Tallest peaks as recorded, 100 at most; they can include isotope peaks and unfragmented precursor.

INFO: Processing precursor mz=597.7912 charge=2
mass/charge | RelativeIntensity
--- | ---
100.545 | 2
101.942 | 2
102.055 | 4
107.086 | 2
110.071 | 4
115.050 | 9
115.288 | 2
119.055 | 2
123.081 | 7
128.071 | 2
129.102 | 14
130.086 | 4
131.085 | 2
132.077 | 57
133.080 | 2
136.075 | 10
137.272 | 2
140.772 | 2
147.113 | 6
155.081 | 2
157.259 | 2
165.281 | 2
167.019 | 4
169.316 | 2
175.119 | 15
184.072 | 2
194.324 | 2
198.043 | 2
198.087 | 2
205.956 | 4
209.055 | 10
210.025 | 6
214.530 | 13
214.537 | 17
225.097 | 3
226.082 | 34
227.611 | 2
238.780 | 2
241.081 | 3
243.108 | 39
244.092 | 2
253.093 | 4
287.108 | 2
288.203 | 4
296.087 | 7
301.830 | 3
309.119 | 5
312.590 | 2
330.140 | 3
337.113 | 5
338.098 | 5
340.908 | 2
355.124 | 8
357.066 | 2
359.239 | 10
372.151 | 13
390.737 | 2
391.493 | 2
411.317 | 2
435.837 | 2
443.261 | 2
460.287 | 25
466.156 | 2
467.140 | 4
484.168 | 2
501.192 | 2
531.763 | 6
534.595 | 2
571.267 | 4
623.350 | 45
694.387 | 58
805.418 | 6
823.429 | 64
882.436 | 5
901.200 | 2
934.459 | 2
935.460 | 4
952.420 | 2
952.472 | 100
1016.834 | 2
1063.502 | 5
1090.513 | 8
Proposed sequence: NQEEAYTAIR
Probability correct: 99%
Calculated mass: 1193.5677 Da
Error: +0.2 ppm
Bond coverage: 8 of 9
Protein's organism: Synechocystis sp.
Precursor neutral mass: 1193.568 Da
Peak identities: 175.119 (y1); 288.203 (y2); 359.239 (y3); 460.287 (y4); 623.350 (y5); 694.387 (y6); 823.429 (y7); 952.472 (y8); 243.108 (b2); 372.151 (b3); 501.192 (b4); 443.261 (y4-NH3); 805.418 (y7-H2O); 934.459 (y8-H2O); 1063.502 (y9-NH3); 531.763 (y9-H2O 2+); 225.097 (b2-H2O); 226.082 (b2-NH3); 355.124 (b3-NH3); 484.168 (b4-NH3); 102.055 (imm. E); 136.075 (imm. Y)

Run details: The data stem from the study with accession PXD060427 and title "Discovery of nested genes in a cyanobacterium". The material is from Synechocystis sp. PCC 6803. The enzyme used for digestion was trypsin. The instrument used was Q Exactive HF. Fragments with a clear isotope pattern were recalculated as singly charged ions.